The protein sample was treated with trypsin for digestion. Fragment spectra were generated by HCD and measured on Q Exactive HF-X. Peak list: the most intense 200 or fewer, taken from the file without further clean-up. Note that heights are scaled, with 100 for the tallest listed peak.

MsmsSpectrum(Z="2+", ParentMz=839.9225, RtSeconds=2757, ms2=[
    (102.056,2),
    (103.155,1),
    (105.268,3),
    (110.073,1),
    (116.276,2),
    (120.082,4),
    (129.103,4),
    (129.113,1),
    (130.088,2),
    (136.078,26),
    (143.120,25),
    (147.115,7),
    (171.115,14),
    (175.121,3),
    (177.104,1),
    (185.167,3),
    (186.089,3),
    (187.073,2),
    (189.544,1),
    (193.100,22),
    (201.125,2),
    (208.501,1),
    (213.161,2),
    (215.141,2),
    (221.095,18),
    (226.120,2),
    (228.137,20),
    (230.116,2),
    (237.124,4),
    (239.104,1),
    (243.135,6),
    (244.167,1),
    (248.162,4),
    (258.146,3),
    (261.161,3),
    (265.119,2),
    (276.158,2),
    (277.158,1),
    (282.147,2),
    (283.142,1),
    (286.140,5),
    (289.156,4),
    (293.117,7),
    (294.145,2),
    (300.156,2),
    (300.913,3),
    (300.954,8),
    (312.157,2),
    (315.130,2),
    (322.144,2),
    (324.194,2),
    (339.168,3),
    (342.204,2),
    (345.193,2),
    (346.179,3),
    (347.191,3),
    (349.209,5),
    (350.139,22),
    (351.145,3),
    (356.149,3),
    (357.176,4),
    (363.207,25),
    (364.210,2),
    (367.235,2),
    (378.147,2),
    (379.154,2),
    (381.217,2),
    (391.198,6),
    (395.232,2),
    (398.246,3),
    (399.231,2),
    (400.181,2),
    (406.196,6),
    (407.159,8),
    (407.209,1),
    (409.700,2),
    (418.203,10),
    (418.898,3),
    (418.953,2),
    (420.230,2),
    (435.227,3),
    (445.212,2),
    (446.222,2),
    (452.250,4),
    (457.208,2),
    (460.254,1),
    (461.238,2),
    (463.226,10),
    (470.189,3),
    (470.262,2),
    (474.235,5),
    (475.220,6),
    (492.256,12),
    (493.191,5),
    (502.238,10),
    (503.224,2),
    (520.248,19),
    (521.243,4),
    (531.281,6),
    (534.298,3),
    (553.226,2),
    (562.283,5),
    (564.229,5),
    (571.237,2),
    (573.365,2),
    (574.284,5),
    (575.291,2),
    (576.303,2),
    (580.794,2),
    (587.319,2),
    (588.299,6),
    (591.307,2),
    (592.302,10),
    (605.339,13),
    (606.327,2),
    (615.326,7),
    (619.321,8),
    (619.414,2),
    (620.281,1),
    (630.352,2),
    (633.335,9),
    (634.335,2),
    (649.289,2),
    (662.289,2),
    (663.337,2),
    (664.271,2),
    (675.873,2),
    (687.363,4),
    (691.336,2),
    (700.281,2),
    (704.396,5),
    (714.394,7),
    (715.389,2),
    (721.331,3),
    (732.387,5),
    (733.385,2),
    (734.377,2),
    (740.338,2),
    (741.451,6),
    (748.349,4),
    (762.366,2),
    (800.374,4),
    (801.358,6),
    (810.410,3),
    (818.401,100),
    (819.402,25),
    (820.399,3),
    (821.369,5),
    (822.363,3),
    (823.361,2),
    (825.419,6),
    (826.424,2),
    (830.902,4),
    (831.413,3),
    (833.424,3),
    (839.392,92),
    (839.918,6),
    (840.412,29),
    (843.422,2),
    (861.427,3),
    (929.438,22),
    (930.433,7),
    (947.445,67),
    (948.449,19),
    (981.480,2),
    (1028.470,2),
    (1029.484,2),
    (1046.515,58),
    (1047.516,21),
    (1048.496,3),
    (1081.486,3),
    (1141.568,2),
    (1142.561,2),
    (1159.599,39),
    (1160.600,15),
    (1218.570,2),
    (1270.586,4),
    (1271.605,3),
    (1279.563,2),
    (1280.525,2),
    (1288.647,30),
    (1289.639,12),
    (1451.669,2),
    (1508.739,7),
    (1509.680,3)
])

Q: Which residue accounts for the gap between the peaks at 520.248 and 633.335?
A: The residue mass of leucine or isoleucine (L/I) is 113.084, which matches the gap of 113.087.

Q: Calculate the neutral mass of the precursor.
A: That works out to 1677.830 Da: (m/z − 1.00728) × 2.

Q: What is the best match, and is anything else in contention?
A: GIGYELVEPEENTTK 99%

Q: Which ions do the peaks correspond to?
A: 102.056 immonium E, 129.103 y1-H2O, 130.088 y1-NH3, 136.078 immonium Y, 143.120 a2, 147.115 y1, 171.115 b2, 185.167 internal LV-CO, 193.100 internal GY-CO, 213.161 internal LV, 221.095 internal GY, 228.137 b3, 248.162 y2, 293.117 internal YE, 349.209 y3, 350.139 internal GYE, 351.145 internal GYE iso1, 356.149 internal EPE, 363.207 a4, 364.210 a4 iso1, 391.198 b4, 409.700 y7^2+, 463.226 internal IGYE, 492.256 a5, 502.238 b5-H2O, 520.248 b5, 574.284 y5-H2O, 575.291 y5-H2O iso1, 592.302 y5, 605.339 a6, 615.326 b6-H2O, 633.335 b6, 634.335 b6 iso1, 714.394 b7-H2O, 818.401 y7, 819.402 y7 iso1, 820.399 y7 iso2, 839.918 parent^2+, 929.438 y8-H2O, 947.445 y8, 948.449 y8 iso1, 1029.484 y9-NH3, 1046.515 y9, 1047.516 y9 iso1, 1159.599 y10, 1160.600 y10 iso1, 1271.605 y11-NH3, 1288.647 y11, 1289.639 y11 iso1, 1508.739 y13

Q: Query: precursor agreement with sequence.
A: The mass error is +12.3 ppm, as the calculated m/z is 839.9121.

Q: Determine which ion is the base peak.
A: The m/z 818.401 peak is y7, meaning the last 7 residues (PEENTTK), charge 1+.

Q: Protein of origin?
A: Copper-exporting P-type ATPase (CNY62_07920, A0A1D2LYV5, Brochothrix thermosphacta), residues 131 to 145 (shared; other genes: 1).